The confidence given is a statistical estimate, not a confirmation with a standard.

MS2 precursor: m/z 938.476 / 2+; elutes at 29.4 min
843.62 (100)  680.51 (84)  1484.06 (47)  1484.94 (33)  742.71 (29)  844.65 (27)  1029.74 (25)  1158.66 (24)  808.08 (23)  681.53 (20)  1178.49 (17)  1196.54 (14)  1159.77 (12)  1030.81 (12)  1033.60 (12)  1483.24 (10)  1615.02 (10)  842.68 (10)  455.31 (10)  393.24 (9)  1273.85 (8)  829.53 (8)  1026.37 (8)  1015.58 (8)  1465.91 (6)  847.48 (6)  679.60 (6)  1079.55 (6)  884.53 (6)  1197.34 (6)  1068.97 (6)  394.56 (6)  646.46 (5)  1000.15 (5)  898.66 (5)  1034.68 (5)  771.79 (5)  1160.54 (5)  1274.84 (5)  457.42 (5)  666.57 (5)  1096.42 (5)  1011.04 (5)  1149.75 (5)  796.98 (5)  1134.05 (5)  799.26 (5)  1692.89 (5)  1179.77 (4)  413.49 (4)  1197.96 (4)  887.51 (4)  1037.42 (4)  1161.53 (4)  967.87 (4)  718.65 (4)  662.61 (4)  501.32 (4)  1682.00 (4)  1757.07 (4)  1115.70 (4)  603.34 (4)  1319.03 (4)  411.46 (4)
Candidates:
1. TC[Carbamidomethyl]MPLDESVYPTALIR[Label:13C(6)15N(4)]: 99%
PTMs: carbamidomethylation on C2 and a heavy SILAC label on R16; Explained intensity: 75%; Bond coverage: 8 of 15; Protein match: Methylcytosine dioxygenase TET1 (Tet1, Q3URK3); Residues whose order the peaks leave open: T1-C2, P4-L5, S8-V9, P11-A13, L14-R16
Fragment ions: b3 (393.24), y3 (411.46), b5 (603.34), y6-18 (662.61), y6 (680.51), y6 13C (681.53), y13^2+ (742.71), y14^2+ (808.08), b7-18 (829.53), y7 (843.62), y7 13C (844.65), b7 (847.48), b9-18 (1015.58), y9 (1029.74), y9 13C (1030.81), b9 (1033.60), b9 13C (1034.68), y10 (1158.66), y10 13C (1159.77), b10-18 (1178.49), b10 (1196.54), b10 13C (1197.34), y11 (1273.85), y11 13C (1274.84), y13 (1484.06), y13 13C (1484.94), y14 (1615.02), y15-18 (1757.07)

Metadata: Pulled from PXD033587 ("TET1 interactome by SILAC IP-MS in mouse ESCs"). The sample derives from Mus musculus. Sample conditions: material: embryonic stem cells; silac mix: empty vector IP (light) vs Tet1 FLAG IP (heavy). Digestion enzyme: trypsin. Measured on LTQ Orbitrap Velos (CID). Fragment masses are of low resolution, good to about 0.5 m/z.